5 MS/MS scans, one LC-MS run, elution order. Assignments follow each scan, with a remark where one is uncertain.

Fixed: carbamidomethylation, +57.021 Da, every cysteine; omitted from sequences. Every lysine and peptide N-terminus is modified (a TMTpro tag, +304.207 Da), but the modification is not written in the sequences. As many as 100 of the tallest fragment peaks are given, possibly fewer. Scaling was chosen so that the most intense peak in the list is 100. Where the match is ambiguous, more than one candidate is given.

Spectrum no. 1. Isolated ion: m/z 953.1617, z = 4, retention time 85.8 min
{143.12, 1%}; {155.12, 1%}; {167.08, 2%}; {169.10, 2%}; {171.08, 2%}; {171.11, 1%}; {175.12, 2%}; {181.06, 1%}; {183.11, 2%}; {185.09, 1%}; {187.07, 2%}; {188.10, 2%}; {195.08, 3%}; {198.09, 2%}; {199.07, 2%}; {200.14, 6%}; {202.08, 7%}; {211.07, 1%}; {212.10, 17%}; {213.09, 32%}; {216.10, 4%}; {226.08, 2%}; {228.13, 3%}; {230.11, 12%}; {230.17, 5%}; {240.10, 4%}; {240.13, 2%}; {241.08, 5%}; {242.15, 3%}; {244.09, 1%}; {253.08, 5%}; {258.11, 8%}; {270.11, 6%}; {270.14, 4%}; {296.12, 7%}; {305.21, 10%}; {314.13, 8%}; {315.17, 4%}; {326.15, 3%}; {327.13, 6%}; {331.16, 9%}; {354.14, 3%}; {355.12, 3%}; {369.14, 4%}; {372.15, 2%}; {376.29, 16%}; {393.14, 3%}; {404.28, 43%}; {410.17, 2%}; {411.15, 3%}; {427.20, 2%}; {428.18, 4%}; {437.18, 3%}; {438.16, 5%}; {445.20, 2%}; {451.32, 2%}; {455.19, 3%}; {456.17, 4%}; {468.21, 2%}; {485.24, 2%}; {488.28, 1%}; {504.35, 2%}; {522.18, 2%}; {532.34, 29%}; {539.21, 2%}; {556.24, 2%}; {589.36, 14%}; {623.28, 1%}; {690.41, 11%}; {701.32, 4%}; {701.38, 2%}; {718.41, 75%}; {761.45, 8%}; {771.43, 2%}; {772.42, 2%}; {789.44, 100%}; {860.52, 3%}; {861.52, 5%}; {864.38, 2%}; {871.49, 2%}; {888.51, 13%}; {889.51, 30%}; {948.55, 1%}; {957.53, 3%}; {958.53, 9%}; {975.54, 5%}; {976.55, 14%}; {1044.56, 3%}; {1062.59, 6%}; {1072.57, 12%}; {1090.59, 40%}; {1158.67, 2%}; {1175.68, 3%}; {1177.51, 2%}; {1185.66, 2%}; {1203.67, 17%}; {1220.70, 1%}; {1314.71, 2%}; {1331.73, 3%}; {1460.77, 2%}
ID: NLNNSNLFS[Phospho]PVNHDSEDLAS[Phospho]PSEYPENGER (confidence 0.25); NLNNS[Phospho]NLFSPVNHDSEDLAS[Phospho]PSEYPENGER (confidence 0.15); NLNNS[Phospho]NLFS[Phospho]PVNHDSEDLASPSEYPENGER (confidence 0.10); NLNNSNLFSPVNHDS[Phospho]EDLAS[Phospho]PSEYPENGER (confidence 0.05); none of these (confidence 0.45)
Same sequence; the site is what is uncertain.
Annotated peaks (top candidate):
y(1): 175.12
tag ion: 305.21
a(2): 504.35
b(2): 532.34
y(6): 701.32
y(7): 864.38
y(10): 1177.51

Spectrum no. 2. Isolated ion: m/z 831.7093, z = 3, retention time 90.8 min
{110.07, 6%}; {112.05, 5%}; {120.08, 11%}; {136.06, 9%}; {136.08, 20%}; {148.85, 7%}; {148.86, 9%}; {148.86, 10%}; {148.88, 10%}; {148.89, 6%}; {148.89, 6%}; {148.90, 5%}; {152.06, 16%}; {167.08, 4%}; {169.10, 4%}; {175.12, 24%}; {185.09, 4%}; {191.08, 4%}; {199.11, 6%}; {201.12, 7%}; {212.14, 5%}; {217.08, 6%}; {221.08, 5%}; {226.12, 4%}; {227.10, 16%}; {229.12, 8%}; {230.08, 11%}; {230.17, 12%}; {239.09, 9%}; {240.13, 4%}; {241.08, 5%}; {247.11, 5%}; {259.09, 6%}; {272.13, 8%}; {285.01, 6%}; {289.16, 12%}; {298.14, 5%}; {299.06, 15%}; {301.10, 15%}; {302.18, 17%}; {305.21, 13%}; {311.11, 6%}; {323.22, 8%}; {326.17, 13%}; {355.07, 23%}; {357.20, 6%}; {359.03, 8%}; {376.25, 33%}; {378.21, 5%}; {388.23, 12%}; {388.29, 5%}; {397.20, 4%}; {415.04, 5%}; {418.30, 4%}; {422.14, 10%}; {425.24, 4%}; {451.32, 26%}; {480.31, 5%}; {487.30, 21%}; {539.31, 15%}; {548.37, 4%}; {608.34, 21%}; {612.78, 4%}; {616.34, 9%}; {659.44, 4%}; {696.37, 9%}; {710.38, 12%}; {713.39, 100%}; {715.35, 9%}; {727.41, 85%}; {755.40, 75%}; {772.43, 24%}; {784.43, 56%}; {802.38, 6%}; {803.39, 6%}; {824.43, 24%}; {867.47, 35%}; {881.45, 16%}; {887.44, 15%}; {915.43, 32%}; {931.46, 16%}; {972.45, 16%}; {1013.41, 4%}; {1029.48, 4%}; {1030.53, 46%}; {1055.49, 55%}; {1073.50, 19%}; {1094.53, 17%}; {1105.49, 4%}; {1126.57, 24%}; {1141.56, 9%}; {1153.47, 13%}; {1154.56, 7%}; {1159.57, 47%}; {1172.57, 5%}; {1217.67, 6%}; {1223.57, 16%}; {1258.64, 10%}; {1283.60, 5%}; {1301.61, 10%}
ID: AYS[Phospho]FCGTVEYM[Oxidation]APEVVNR (confidence 0.99)
Chemical formula: C100[13C]7H163N24[15N]2O36PS2
Precursor error: -0.7 ppm
Bonds covered: 13 of 17
Annotated peaks:
immonium F: 120.08
immonium Y: 136.08
y(1): 175.12
y(2)-NH3: 272.13
y(2): 289.16
int(APE): 298.14
tag ion: 305.21
int(PEV): 326.17
y(6)++: 357.20
b(1): 376.25
y(3): 388.23
int(APEV): 397.20
int(PEVV): 425.24
y(4): 487.30
b(2): 539.31
b(3)-H3PO4: 608.34
y(5): 616.34
y(6)-NH3: 696.37
y(6): 713.39
b(4)-H3PO4: 755.40
y(7): 784.43
y(8)-CH4SO: 867.47
b(5)-H3PO4: 915.43
y(8): 931.46
b(6)-H3PO4: 972.45
b(5): 1013.41
y(9)-CH4SO: 1030.53
b(7)-H3PO4: 1073.50
y(9): 1094.53
b(7)-H2O: 1153.47
y(10)-CH4SO: 1159.57
b(8)-H3PO4: 1172.57
y(10): 1223.57
y(11)-CH4SO: 1258.64
b(9)-H3PO4: 1301.61

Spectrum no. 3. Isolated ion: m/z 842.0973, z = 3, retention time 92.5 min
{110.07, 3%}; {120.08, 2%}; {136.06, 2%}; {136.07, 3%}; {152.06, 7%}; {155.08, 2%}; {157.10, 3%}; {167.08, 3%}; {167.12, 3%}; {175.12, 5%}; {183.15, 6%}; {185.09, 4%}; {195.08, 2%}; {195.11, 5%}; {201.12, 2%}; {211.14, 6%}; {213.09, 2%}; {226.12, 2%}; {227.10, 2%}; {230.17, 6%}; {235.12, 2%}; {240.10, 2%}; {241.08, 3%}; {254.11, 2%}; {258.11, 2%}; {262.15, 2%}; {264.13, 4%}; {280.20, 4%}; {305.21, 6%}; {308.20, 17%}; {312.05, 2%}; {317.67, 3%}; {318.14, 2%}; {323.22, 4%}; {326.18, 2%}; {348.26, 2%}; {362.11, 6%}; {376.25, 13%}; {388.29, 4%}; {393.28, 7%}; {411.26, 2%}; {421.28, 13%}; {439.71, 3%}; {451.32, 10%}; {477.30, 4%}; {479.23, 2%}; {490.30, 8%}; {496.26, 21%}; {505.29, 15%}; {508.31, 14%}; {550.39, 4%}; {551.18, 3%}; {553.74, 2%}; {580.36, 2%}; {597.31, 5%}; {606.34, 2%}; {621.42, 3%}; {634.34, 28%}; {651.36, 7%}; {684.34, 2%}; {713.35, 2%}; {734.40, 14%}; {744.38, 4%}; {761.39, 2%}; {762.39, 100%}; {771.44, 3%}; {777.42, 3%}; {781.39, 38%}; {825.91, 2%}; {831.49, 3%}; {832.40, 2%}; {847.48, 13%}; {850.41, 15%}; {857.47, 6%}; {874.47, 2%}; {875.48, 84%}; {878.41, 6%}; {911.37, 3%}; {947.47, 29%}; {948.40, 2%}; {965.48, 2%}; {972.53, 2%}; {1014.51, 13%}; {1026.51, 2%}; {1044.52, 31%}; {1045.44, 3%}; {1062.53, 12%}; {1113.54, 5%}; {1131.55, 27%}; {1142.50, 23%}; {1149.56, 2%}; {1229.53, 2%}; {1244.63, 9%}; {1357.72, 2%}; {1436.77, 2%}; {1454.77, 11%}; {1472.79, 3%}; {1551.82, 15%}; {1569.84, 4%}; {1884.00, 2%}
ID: AEEQLPPLLSPPS[Phospho]PSTPHSR (confidence 0.99)
Chemical formula: C102[13C]7H176N27[15N]2O37P
Precursor error: +0.2 ppm
Bonds covered: 16 of 19
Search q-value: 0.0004
Annotated peaks:
immonium H: 110.07
int(SP-CO): 157.10
int(SP-H2O): 167.08
int(PP-CO): 167.12
y(1): 175.12
int(LP-CO): 183.15
int(SP): 185.09
int(PP): 195.11
int(LS): 201.12
int(LP): 211.14
int(PH): 235.12
int(EQ-H2O): 240.10
int(EQ): 258.11
y(2): 262.15
tag ion: 305.21
int(LPP): 308.20
a(1): 348.26
int(PPS[Phospho]): 362.11
b(1): 376.25
int(PLLS): 411.26
int(LPPL): 421.28
a(2): 477.30
y(4)-NH3: 479.23
y(4): 496.26
b(2): 505.29
int(PPLLS): 508.31
y(5): 597.31
a(3): 606.34
b(3): 634.34
y(6): 684.34
a(4): 734.40
b(4)-H2O: 744.38
b(4): 762.39
y(7): 781.39
a(5): 847.48
y(8)-H3PO4: 850.41
b(5)-H2O: 857.47
b(5): 875.48
y(9)-H3PO4: 947.47
y(8): 948.40
b(6): 972.53
y(10)-H3PO4: 1044.52
y(9): 1045.44
y(11)-H3PO4: 1131.55
y(10): 1142.50
y(11): 1229.53
y(12)-H3PO4: 1244.63
y(13)-H3PO4: 1357.72
y(14)-H3PO4: 1454.77
y(15)-H3PO4: 1551.82

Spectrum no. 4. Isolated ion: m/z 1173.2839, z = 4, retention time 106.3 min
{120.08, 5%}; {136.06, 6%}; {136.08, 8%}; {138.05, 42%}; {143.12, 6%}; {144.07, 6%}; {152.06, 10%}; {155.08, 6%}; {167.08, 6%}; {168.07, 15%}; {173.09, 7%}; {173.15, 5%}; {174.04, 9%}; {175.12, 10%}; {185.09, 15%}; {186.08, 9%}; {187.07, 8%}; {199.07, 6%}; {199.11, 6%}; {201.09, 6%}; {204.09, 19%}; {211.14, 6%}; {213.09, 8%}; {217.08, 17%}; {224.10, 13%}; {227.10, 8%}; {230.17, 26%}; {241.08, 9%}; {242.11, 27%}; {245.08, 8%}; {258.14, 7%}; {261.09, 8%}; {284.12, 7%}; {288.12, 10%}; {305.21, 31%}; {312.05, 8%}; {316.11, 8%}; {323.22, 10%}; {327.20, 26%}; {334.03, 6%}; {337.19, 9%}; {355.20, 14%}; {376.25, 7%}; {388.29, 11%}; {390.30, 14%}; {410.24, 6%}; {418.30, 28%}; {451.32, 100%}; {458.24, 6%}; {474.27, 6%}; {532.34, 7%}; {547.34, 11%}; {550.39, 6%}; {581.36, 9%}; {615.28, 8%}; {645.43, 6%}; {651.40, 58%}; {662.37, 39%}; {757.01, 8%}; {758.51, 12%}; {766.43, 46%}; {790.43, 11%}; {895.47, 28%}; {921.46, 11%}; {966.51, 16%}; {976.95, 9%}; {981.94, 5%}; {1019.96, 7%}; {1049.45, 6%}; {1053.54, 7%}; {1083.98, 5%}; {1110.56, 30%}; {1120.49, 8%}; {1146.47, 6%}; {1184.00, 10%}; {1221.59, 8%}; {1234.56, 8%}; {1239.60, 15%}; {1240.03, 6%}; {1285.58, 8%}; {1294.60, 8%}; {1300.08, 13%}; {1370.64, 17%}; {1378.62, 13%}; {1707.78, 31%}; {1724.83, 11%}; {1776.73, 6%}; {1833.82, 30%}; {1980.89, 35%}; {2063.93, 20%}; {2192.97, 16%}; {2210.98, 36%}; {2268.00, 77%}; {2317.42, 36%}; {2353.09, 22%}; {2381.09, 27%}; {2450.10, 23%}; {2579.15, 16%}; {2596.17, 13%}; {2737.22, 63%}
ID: LEDQMQEDREEGS[Phospho]FTEGLSEASLPSGLMEGSAEDAEK (confidence 0.80); LEDQMQEDREEGSFT[Phospho]EGLSEASLPSGLMEGSAEDAEK (confidence 0.15)
Same sequence; the site is what is uncertain.
Species: Mus musculus
Annotated peaks (top candidate):
immonium F: 120.08
int(PS-H2O): 167.08
int(EA-CO): 173.09
int(PS): 185.09
int(EG): 187.07
int(SE-H2O): 199.07
int(EA): 201.09
int(LP): 211.14
int(SE): 217.08
int(PSG-H2O): 224.10
int(PSG): 242.11
int(ED): 245.08
int(GLS): 258.14
int(ME): 261.09
int(TEG): 288.12
tag ion: 305.21
int(EEG): 316.11
int(LPSG): 355.20
a(1): 390.30
b(1): 418.30
y(1): 451.32
b(2): 547.34
int(PSGLME): 615.28
y(3): 651.40
b(3): 662.37
y(4): 766.43
b(4): 790.43
y(5): 895.47
b(5): 921.46
y(6): 966.51
y(7): 1053.54
y(8): 1110.56
b(16)-NH3++: 1146.47
y(9)-H2O: 1221.59
b(19)-H3PO4++: 1234.56
y(9): 1239.60
b(18)++: 1240.03
y(10): 1370.64
b(11): 1707.78
y(14): 1724.83
b(13)-H3PO4: 1833.82
b(14)-H3PO4: 1980.89
b(16)-H3PO4: 2210.98
b(17)-H3PO4: 2268.00
b(18)-H3PO4: 2381.09

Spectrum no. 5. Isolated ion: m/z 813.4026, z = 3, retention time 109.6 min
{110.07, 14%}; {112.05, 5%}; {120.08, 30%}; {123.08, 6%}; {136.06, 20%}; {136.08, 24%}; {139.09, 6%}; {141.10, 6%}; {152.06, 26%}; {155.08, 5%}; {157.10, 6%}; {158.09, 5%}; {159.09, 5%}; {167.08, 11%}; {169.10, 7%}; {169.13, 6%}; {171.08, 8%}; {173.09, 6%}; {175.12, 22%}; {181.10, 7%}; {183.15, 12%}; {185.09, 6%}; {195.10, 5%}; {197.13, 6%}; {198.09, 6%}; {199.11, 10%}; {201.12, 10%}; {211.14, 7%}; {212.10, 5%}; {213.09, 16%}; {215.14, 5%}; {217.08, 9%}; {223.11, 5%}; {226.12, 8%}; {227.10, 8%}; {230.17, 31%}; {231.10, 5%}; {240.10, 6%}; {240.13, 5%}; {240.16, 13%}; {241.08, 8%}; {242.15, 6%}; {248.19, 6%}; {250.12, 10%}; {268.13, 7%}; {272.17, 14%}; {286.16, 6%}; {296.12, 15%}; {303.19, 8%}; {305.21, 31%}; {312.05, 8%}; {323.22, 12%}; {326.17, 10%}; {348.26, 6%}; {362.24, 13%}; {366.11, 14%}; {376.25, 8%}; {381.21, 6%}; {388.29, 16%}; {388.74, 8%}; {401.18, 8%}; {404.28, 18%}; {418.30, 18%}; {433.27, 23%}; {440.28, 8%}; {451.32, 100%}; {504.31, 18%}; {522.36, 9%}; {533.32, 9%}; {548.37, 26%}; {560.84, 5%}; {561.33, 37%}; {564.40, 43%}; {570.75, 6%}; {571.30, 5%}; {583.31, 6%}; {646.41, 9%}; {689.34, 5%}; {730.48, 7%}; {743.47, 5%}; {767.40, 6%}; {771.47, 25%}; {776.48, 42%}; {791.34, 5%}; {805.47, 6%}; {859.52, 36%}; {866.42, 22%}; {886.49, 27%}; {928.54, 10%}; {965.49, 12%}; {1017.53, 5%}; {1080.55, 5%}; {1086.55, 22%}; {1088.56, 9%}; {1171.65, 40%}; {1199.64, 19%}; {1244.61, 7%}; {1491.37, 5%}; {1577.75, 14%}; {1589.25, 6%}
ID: GAAGPLDMS[Phospho]LPST[Phospho]PDIK (confidence 0.75); GAAGPLDMS[Phospho]LPS[Phospho]TPDIK (confidence 0.15); GAAGPLDMSLPS[Phospho]T[Phospho]PDIK (confidence 0.10)
Same sequence; the site is what is uncertain.
Annotated peaks (top candidate):
int(AGP): 226.12
tag ion: 305.21
int(PLD): 326.17
b(1): 362.24
int(PST[Phospho]): 366.11
y(4)++: 388.74
b(2): 433.27
y(1): 451.32
b(3): 504.31
b(4): 561.33
y(2): 564.40
y(7)++: 571.30
a(6): 743.47
b(6): 771.47
y(4): 776.48
y(5)-H3PO4: 859.52
b(7): 886.49
b(8): 1017.53
b(9)-H3PO4: 1086.55
b(10)-H3PO4: 1199.64

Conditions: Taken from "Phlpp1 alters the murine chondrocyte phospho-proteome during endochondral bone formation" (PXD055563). organism=Mus musculus. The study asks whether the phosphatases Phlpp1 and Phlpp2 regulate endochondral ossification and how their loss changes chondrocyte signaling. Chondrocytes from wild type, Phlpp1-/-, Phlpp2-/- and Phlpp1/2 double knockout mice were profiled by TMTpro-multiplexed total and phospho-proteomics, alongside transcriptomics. Sample details: material: chondrocytes; extract: phosphopeptide enriched (Fe-NTA); fraction: 07. The protease here was trypsin. Analysis was carried out on Orbitrap Fusion Lumos.